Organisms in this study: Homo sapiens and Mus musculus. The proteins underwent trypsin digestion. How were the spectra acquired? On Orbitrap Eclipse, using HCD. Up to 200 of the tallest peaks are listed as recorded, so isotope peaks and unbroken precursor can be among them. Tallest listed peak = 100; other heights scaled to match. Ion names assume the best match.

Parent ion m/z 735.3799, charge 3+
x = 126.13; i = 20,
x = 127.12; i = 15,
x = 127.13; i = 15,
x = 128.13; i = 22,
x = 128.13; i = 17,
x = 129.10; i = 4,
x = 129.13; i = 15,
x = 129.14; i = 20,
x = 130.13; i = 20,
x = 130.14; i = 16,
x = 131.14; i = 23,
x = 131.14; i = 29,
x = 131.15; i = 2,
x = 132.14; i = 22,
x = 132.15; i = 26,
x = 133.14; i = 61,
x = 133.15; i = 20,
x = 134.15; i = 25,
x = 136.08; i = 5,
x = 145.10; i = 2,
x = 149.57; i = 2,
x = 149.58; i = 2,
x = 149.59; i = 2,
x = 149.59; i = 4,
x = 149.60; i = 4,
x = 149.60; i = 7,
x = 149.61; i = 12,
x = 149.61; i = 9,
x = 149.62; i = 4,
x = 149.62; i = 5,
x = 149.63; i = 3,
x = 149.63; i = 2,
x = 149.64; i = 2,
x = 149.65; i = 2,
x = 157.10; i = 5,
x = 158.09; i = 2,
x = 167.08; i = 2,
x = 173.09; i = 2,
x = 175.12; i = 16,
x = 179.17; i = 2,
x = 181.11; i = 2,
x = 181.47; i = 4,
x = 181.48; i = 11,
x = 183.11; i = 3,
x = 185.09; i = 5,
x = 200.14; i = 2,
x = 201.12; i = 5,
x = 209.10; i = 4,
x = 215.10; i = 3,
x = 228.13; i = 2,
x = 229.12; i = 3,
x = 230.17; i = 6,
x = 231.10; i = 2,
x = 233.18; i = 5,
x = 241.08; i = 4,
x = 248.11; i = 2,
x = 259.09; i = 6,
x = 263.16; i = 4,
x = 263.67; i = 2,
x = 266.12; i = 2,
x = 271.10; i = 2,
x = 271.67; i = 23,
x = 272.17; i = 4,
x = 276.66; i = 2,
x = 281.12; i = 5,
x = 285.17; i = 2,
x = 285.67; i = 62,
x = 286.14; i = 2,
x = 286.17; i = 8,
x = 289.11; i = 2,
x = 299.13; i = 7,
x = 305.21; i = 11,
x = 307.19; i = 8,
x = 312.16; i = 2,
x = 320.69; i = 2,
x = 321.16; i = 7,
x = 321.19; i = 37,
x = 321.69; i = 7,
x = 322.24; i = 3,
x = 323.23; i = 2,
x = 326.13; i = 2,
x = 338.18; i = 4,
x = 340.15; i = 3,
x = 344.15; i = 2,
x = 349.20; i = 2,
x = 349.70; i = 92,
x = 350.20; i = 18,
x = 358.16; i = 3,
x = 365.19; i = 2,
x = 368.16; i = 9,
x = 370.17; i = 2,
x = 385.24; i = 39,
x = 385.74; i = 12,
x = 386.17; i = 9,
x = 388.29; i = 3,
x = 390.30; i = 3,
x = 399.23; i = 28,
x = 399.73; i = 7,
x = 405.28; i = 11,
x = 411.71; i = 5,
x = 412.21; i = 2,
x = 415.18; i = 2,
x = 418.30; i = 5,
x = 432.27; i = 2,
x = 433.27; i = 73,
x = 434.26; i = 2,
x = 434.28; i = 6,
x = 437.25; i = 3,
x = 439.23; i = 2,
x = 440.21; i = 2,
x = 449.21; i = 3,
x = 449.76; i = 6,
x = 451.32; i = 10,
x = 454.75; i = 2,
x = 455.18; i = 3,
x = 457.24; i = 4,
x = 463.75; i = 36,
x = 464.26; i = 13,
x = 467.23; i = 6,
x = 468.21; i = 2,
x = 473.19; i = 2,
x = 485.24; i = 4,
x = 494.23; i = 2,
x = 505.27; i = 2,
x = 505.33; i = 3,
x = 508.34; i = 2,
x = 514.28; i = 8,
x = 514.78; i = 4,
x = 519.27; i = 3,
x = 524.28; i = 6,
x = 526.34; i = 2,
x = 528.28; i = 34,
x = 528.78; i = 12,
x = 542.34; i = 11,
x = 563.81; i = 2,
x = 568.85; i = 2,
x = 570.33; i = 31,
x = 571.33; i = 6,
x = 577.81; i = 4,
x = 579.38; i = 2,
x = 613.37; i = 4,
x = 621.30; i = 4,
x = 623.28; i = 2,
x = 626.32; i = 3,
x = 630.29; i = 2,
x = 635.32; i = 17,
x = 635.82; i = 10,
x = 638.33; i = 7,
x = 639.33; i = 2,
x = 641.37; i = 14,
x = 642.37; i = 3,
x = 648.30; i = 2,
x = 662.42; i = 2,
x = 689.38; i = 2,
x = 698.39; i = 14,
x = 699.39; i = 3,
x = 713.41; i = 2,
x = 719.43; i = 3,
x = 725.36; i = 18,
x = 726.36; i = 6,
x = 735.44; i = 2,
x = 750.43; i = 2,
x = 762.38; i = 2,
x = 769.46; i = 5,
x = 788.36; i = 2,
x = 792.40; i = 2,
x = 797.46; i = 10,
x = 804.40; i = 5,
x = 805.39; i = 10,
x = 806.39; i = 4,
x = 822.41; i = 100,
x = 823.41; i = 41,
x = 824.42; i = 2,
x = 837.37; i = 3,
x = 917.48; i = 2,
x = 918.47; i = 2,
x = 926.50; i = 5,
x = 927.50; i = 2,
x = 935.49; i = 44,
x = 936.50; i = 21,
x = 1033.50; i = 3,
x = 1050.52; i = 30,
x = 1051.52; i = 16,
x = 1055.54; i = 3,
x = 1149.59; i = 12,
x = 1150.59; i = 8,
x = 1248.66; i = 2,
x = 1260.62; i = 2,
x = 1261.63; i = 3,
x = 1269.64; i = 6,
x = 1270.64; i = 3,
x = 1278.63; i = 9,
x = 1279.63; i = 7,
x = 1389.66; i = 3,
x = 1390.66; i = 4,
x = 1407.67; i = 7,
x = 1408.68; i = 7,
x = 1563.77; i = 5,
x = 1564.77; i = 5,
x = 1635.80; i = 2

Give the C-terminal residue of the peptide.
Arginine, i.e. R.

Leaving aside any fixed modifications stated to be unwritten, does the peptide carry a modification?
Yes, the peptide is modified: a TMTpro tag on the N-terminus.

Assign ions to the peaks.
126.13 (reporter ion), 127.12 (reporter ion), 127.13 (reporter ion), 128.13 (reporter ion), 128.13 (reporter ion), 129.10 (GV-28 internal), 129.13 (reporter ion), 129.14 (reporter ion), 130.13 (reporter ion), 130.14 (reporter ion), 131.14 (reporter ion), 131.14 (reporter ion), 131.15 (reporter ion), 132.14 (reporter ion), 132.15 (reporter ion), 133.14 (reporter ion), 133.15 (reporter ion), 134.15 (reporter ion), 136.08 (imm(Y)), 157.10 (GV internal), 158.09 (y1-17), 167.08 (PS-18 internal), 175.12 (y1), 181.11 (HA-28 internal), 185.09 (PS internal), 201.12 (VE-28 internal), 209.10 (HA internal), 215.10 (VD internal), 228.13 (AGV internal), 229.12 (VE internal), 231.10 (EE-28 internal), 241.08 (EE-18 internal), 259.09 (EE internal), 266.12 (HAG internal), 271.10 (SNS-18 internal), 276.66 (b2-18(2+)), 281.12 (PSN-18 internal), 285.67 (b2(2+)), 286.14 (GVE internal), 286.17 (b2(2+) M+1), 289.11 (SNS internal), 299.13 (PSN internal), 305.21 (cleaved tag), 321.16 (y2-17), 321.19 (b3(2+)), 321.69 (b3(2+) M+1), 326.13 (EVD-18 internal), 338.18 (y2), 340.15 (VEE-18 internal), 344.15 (EVD internal), 349.70 (b4(2+)), 350.20 (b4(2+) M+1), 358.16 (VEE internal), 365.19 (HAGV internal), 386.17 (PSNS internal), 399.23 (b5(2+)), 399.73 (b5(2+) M+1), 405.28 (a1), 411.71 (y7(2+)), 412.21 (y7(2+) M+1), 415.18 (GVEE internal), 433.27 (b1), 434.28 (b1 M+1), 437.25 (y3), 454.75 (b6-18(2+)), 463.75 (b6(2+)), 464.26 (b6(2+) M+1), 473.19 (EEVD internal), 485.24 (PSNSV internal), 519.27 (b7-18(2+)), 524.28 (y4), 528.28 (b7(2+)), 528.78 (b7(2+) M+1), 542.34 (a2), 570.33 (b2), 571.33 (b2 M+1), 577.81 (b8(2+)), 613.37 (a3), 621.30 (y5-17), 626.32 (b9-18(2+)), 635.32 (b9(2+)), 635.82 (b9(2+) M+1), 638.33 (y5), 639.33 (y5 M+1), 641.37 (b3), 642.37 (b3 M+1), 648.30 (PSNSVY internal), 698.39 (b4), 699.39 (b4 M+1), 725.36 (y6), 726.36 (y6 M+1), 769.46 (a5), 797.46 (b5), 804.40 (y7-18), 805.39 (y7-17), 806.39 (y7-17 M+1), 822.41 (y7), 823.41 (y7 M+1), 824.42 (y7 M+2), 917.48 (y8-18), 918.47 (y8-17), 926.50 (b6), 927.50 (b6 M+1), 935.49 (y8), 936.50 (y8 M+1), 1033.50 (y9-17), 1050.52 (y9), 1051.52 (y9 M+1), 1055.54 (b7), 1149.59 (y10), 1150.59 (y10 M+1), 1260.62 (y11-18), 1261.63 (y11-18 M+1), 1269.64 (b9), 1270.64 (b9 M+1), 1278.63 (y11), 1279.63 (y11 M+1), 1389.66 (y12-18), 1390.66 (y12-17), 1407.67 (y12), 1408.68 (y12 M+1), 1563.77 (y14), 1564.77 (y14 M+1)

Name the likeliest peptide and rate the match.
[TMTpro]-QHAGVEEVDIPSNSVYR
Confidence: 99%

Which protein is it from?
E3 ubiquitin ligase RNF157 (RNF157, Q96PX1, Homo sapiens), residues 8 to 24 (shared; other genes: 1).

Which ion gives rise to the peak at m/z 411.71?
The signal at m/z 411.71 is annotated y7(2+): the last 7 residues (PSNSVYR), charge 2+.

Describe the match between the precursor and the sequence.
With a calculated m/z of 735.3804, the error comes to -0.7 ppm.